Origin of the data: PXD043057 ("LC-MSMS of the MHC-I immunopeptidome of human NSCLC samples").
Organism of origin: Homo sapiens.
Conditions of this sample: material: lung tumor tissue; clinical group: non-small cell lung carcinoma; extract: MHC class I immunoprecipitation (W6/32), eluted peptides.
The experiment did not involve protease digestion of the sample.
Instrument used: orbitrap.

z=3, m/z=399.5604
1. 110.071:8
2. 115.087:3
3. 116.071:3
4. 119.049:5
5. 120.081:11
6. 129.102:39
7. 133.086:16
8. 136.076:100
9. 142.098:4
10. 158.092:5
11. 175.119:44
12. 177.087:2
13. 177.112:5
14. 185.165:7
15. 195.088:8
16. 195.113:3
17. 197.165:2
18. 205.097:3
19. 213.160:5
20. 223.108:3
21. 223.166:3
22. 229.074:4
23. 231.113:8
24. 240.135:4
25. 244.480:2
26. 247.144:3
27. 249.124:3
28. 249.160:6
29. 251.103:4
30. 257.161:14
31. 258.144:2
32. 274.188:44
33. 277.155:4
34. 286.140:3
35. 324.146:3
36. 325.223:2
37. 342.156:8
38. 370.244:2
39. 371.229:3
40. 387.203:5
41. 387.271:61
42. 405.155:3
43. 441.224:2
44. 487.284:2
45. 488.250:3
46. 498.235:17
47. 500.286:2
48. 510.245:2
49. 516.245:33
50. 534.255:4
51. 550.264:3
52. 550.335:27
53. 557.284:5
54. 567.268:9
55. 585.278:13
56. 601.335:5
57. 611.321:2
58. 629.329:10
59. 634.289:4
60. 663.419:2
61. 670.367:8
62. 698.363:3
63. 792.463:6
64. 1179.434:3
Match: EFKELYIVR
Assignment confidence: 98%
Molecular formula: C57H89N13O15; Calculated mass: 1195.6601 Da; Mass error: -0.6 ppm; Matched intensity: 64%; Bonds covered: 6 of 8; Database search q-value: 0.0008; Protein match: Interferon-induced helicase C domain-containing protein 1 (IFIH1, Q9BYX4); Taxon: Homo sapiens; Order taken from the database: E1-K3
Marked peaks:
  120.081 imm F
  136.076 imm Y
  158.092 y1-NH3
  175.119 y1
  185.165 internal IV-CO
  213.160 internal IV
  240.135 internal KE-H2O
  249.124 a2
  249.160 internal LY-CO
  257.161 y2-NH3
  258.144 internal KE
  274.188 y2
  277.155 internal LY
  370.244 y3-NH3
  371.229 internal KEL
  387.203 b3-H2O
  387.271 y3
  516.245 b4-H2O
  534.255 b4
  550.335 y4
  629.329 b5-H2O
  663.419 y5
  792.463 y6